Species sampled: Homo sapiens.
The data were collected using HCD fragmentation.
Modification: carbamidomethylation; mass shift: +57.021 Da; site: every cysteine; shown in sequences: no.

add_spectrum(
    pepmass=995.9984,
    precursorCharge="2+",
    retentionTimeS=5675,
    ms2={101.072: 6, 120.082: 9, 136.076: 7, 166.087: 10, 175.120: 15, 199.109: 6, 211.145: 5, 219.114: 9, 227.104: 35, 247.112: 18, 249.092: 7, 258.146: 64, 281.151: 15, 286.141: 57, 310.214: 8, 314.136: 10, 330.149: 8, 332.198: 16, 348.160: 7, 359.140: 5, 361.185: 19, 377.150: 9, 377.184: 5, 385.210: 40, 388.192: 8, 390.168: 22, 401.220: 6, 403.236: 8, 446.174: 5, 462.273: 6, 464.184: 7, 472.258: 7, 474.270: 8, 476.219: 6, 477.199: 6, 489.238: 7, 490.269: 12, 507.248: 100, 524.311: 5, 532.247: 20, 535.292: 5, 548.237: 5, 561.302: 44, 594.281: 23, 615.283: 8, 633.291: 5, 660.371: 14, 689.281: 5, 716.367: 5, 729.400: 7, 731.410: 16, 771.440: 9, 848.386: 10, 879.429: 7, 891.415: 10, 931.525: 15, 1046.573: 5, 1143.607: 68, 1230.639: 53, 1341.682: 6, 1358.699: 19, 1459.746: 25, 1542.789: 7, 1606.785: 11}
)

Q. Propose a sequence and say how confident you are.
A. GDIVM(+15.99)TQSPDSLAVSLGER, probability 99%

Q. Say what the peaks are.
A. 101.072: Imm-Q, 175.120: y1, 247.112: int. VM(+15.99), 249.092: int. M(+15.99)T, 258.146: a3, 286.141: b3, 330.149: int. VM(+15.99)T-H2O, 348.160: int. VM(+15.99)T, 359.140: int. M(+15.99)TQ-H2O, 361.185: y3, 377.150: int. M(+15.99)TQ, 385.210: b4, 464.184: int. M(+15.99)TQS, 474.270: y4, 476.219: int. VM(+15.99)TQ, 532.247: b5, 561.302: y5, 615.283: b6-H2O, 633.291: b6, 660.371: y6, 731.410: y7, 848.386: b8, 931.525: y9, 1143.607: y11, 1230.639: y12, 1341.682: y13-NH3, 1358.699: y13, 1459.746: y14, 1542.789: y15-CH4SO, 1606.785: y15

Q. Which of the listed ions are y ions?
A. y1, y3, y4, y5, y6, y7, y9, y11, y12, y13, y14 and y15.

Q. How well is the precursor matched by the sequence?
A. The mass error is +7.3 ppm, as the calculated m/z is 995.9911.